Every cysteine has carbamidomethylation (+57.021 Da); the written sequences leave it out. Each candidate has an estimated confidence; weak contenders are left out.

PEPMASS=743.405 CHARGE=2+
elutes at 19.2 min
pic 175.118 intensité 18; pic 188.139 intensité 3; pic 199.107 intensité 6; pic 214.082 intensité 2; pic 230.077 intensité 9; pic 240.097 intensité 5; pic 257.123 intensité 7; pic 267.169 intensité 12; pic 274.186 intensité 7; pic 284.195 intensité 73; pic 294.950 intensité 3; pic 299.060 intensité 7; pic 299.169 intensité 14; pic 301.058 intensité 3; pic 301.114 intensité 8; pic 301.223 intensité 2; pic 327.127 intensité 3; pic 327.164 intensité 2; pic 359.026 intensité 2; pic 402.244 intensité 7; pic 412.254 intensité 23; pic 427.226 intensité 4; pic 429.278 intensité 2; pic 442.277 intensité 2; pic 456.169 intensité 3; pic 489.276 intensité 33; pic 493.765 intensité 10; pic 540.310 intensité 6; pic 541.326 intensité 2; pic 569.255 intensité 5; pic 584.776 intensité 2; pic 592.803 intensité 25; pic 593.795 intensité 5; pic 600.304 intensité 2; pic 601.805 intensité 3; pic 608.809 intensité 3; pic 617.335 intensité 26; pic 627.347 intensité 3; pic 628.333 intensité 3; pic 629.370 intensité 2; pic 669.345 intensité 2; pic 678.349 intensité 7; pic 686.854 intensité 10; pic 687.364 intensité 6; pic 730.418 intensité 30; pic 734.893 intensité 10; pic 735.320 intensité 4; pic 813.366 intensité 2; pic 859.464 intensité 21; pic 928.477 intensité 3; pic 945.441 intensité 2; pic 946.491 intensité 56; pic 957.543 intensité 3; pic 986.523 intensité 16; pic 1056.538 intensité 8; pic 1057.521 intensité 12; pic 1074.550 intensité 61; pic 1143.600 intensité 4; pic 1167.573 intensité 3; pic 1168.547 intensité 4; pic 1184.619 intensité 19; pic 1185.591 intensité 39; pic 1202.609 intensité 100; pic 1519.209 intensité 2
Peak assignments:
ion	m/z
y1 +R	175.118
y2 +V	274.186
y3 +Q	402.244
y4 +S	489.276
y5 +Q	617.335
y6 +L	730.418
y7 +E	859.464
y8 +S	946.491
y9 +Q	1074.550
y10 +Q	1202.609
y10²⁺	601.805
b2 +[Acetyl]-LK	284.195
b3 +Q	412.254
b4 +Q	540.310
b5 +S	627.347
y5-NH3	600.304
y8-H2O	928.477
y9-H2O	1056.538
y9-NH3	1057.521
y10-NH3	1185.591
y10-H2O²⁺	592.803
b2-NH3	267.169
precursor-NH3²⁺	734.893
int QQ	257.123
Best hit: [Acetyl]-LKQQSELQSQVR
Match confidence: probable, 85%
Runners-up: LK[Acetyl]QQSELQSQVR [outside chance, 15%]
The fragments leave the site open.
Modified residues: acetylation on the N-terminus | Molecular formula: C62H108N20O22 | Theoretical neutral mass: 1484.7947 Da | Matched intensity: 75% | Cleavages seen: 10 of 11 | Taxon: Homo sapiens | Precursor neutral mass: 1484.795 Da | Stretches of unproven order: L1-K2

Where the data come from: The sample originates from Homo sapiens. Experimental condition: run type: fraction series; strain: Jurkat; material: cell lysate; extract: ubiquitinated peptides (COFRADIC enrichment); method: Q Exactive. The proteins were cleaved with trypsin. The experiment used HCD for fragmentation.